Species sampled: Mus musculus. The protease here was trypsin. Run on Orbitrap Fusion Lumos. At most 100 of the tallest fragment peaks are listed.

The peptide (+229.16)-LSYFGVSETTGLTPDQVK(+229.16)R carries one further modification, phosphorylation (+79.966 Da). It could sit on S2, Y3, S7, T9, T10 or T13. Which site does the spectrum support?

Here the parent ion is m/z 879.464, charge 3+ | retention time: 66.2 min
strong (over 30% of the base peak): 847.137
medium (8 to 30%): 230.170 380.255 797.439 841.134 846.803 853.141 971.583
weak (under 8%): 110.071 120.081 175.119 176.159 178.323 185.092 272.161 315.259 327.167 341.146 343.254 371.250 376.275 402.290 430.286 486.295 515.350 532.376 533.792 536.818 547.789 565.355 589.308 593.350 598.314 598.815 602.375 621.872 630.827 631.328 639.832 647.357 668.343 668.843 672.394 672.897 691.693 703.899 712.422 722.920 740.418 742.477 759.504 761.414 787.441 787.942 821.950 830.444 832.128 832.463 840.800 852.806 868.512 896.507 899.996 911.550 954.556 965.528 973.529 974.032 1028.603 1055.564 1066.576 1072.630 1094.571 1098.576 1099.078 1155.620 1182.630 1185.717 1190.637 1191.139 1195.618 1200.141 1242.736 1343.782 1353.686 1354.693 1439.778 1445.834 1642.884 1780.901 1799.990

The ions y11^2 at 722.920 and y12^2 at 787.441 fit S7 and not T9. There is a fit between y10^2 at 672.394, y11^2 at 722.920 and y10 at 1343.782 and S7, and none between y10^2 at 672.394, y11^2 at 722.920 and y10 at 1343.782 and T10. S7 accounts for b4 at 740.418, b5 at 797.439 and b6 at 896.507, which Y3 cannot do. So it is S7: (+229.16)-LSYFGVS(+79.97)ETTGLTPDQVK(+229.16)R.

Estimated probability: 99%
Assignments:
846.803,parent-H3PO4^3
230.170,intact tag
380.255,y4^2
971.583,y6
797.439,b5
740.418,b4
593.350,b3
343.254,b1
430.286,b2
486.295,y6^2
759.504,y4
1072.630,y7
974.032,y16-H3PO4^2 13C
175.119,y1
315.259,a1
954.556,y6-NH3
896.507,b6
899.996,y15-H3PO4^2
1242.736,y9
1094.571,b8-H3PO4
565.355,a3
722.920,y11^2
973.529,y16-H3PO4^2
536.818,y7^2
965.528,b7-H3PO4
1343.782,y10
120.081,Imm-F
621.872,y9^2
868.512,a6
1354.693,b11-H3PO4 13C
712.422,a4
1353.686,b11-H3PO4
1098.576,y18-H3PO4^2
341.146,int PDQ
532.376,y2
821.950,y13-H3PO4^2
1195.618,b9-H3PO4
742.477,y4-NH3
787.942,y12^2 13C
672.394,y10^2
1185.717,y8
1642.884,y13-H3PO4
787.441,y12^2
515.350,y2-NH3
402.290,a2
272.161,int TGL